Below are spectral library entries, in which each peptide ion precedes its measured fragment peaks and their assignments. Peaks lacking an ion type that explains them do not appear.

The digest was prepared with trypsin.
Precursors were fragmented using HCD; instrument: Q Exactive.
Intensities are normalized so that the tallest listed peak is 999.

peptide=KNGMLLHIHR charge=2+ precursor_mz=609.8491
86.097	457	L/I immonium
110.072	810	H immonium
175.119	999	y1
226.119	295	b2-NH3
312.179	444	y2
527.261	387	b5-NH3
545.801	570	y9 2+
562.323	775	y4
788.487	515	y6
976.552	856	y8
1090.592	839	y9
Reliability: 99%